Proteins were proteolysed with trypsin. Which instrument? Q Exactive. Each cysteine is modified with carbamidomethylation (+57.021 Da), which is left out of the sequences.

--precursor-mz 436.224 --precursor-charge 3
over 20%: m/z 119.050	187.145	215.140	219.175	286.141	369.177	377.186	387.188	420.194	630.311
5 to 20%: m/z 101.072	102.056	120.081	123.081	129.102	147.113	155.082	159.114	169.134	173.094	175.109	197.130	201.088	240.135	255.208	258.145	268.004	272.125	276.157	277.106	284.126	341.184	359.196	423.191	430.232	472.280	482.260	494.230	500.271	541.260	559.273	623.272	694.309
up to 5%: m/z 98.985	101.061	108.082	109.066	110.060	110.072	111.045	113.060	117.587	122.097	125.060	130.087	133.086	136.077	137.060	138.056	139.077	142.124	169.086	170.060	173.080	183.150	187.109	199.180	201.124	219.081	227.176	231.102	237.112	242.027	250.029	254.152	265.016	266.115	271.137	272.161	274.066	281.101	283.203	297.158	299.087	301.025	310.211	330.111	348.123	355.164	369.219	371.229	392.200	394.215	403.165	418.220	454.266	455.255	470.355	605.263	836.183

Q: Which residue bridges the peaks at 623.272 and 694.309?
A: A gap of 71.037 fits alanine (A), residue mass 71.037.

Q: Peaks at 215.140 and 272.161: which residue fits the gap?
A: The gap comes to 57.021. The residue that fits is glycine (G), residue mass 57.021.

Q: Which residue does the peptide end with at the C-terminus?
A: Lysine [K].

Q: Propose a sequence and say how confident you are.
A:
1) TIGDLIAEAM(+15.99)EK, 99%

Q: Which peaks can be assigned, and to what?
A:
| m/z | ion |
|---|---|
| 102.056 | Imm-E |
| 129.102 | y1-H2O |
| 130.087 | y1-NH3 |
| 147.113 | y1 |
| 187.145 | a2 |
| 197.130 | b2-H2O |
| 215.140 | b2 |
| 254.152 | b3-H2O |
| 258.145 | y2-H2O |
| 272.125 | internal AEA |
| 272.161 | b3 |
| 276.157 | y2 |
| 286.141 | internal IGD |
| 330.111 | internal EAM(+15.99)-H2O |
| 348.123 | internal EAM(+15.99) |
| 359.196 | a4 |
| 369.177 | b4-H2O |
| 387.188 | b4 |
| 423.191 | y3 |
| 430.232 | y4-CH4SO |
| 472.280 | a5 |
| 482.260 | b5-H2O |
| 494.230 | y4 |
| 500.271 | b5 |
| 559.273 | y5-CH4SO |
| 605.263 | y5-H2O |
| 623.272 | y5 |
| 630.311 | y6-CH4SO |
| 694.309 | y6 |

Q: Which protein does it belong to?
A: Chaperonin GroEL (groEL, A0A0K2G9S5), residues 156 to 167.

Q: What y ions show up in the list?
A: y1, y2, y3, y4, y5 and y6.

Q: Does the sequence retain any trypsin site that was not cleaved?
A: The peptide contains none.

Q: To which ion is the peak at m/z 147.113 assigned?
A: Identity of m/z 147.113: y1 - the last residue (K), charge 1+.